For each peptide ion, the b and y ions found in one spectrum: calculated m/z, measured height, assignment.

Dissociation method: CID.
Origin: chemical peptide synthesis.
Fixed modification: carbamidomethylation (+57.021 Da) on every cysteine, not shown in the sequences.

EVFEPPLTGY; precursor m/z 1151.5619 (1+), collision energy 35
340.150; 3 y3
376.187; 1 b3
453.234; 2 y4
505.229; 2 b4
550.287; 31 y5
602.282; 5 b5
647.340; 999 y6
699.335; 3 b6
776.383; 43 y7
812.419; 114 b7
913.467; 526 b8
923.451; 55 y8
970.488; 83 b9
1022.519; 1 y9

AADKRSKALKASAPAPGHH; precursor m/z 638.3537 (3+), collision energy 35
224.109; 3 y4++
258.108; 4 b3
293.136; 12 y2
315.172; 26 b6++
350.157; 6 y3
379.219; 14 b7++
387.188; 2 y8++
414.738; 5 b8++
422.707; 3 y9++
447.210; 214 y4
471.280; 99 b9++
486.754; 46 y10++
518.247; 24 y5
535.327; 552 b10++
542.305; 23 b5
543.296; 16 y11++
570.846; 388 b11++
578.815; 37 y12++
614.362; 111 b12++
615.300; 770 y6
629.337; 39 b6
649.881; 361 b13++
686.337; 97 y7
686.378; 97 y14++
698.407; 18 b14++
733.926; 343 b15++
757.432; 52 b7
764.429; 16 y15++
773.369; 165 y8
782.452; 42 b16++
810.963; 99 b17++
828.469; 42 b8
828.476; 42 y16++
844.406; 230 y9
879.492; 999 b18++
885.990; 3 y17++
941.553; 51 b9
972.501; 21 y10
1069.648; 3 b10
1085.585; 6 y11
1140.685; 2 b11
1156.622; 7 y12
1227.717; 1 b12
1298.754; 6 b13

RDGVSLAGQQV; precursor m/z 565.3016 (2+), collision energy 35
246.145; 141 y2
258.132; 4 b5++
272.135; 23 b2
329.157; 11 b3
350.193; 28 b7++
374.203; 20 y3
378.704; 40 b8++
428.225; 239 b4
431.225; 176 y4
442.733; 169 b9++
502.262; 187 y5
506.762; 999 b10++
515.257; 115 b5
615.346; 72 y6
628.341; 373 b6
699.378; 642 b7
702.378; 165 y7
756.400; 81 b8
801.446; 5 y8
858.468; 13 y9
884.458; 450 b9
973.495; 1 y10
1012.517; 24 b10

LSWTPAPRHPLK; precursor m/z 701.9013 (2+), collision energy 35
201.123; 16 b2
260.197; 22 y2
357.250; 211 y3
374.235; 21 y6++
387.203; 36 b3
455.251; 6 b8++
458.280; 217 y8++
488.250; 120 b4
494.309; 16 y4
508.804; 73 y9++
523.780; 56 b9++
572.307; 37 b10++
585.303; 20 b5
628.849; 281 b11++
645.359; 105 y11++
650.410; 50 y5
656.340; 95 b6
747.462; 238 y6
753.393; 15 b7
818.500; 70 y7
909.494; 48 b8
915.552; 999 y8
1016.600; 101 y9
1046.553; 365 b9
1143.606; 6 b10
1202.679; 12 y10
1256.690; 65 b11
1289.711; 2 y11

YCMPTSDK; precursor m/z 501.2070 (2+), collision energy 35
147.113; 4 y1
262.140; 8 y2
274.140; 2 y5++
324.101; 491 b2
339.660; 5 y6++
349.172; 16 y3
419.675; 58 y7++
450.219; 18 y4
455.142; 146 b3
547.272; 500 y5
552.195; 3 b4
653.242; 6 b5
678.313; 999 y6
740.274; 6 b6
838.343; 103 y7
855.301; 18 b7

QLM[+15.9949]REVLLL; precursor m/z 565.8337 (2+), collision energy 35
242.150; 6 b2
245.186; 140 y2
273.147; 1 b4++
358.270; 36 y3
387.202; 27 b6++
389.185; 4 b3
443.744; 338 b7++
445.262; 2 y7++
457.338; 7 y4
500.286; 999 b8++
501.804; 10 y8++
545.286; 8 b4
586.381; 1 y5
674.329; 7 b5
742.482; 4 y6
773.397; 92 b6
886.482; 352 b7
889.518; 16 y7
999.566; 31 b8
1002.602; 1 y8

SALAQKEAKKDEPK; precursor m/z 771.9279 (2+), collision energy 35
244.166; 261 y2
272.160; 87 b3
343.198; 105 b4
373.208; 126 y3
471.256; 93 b5
488.235; 157 y4
585.828; 31 b11++
599.351; 24 b6
616.330; 283 y5
636.351; 160 y11++
650.349; 383 b12++
692.893; 142 y12++
698.875; 130 b13++
728.394; 263 b7
728.412; 263 y13++
744.425; 144 y6
799.431; 260 b8
815.462; 295 y7
927.526; 203 b9
944.505; 513 y8
1055.621; 277 b10
1072.600; 333 y9
1170.648; 747 b11
1200.658; 102 y10
1271.695; 128 y11
1299.690; 999 b12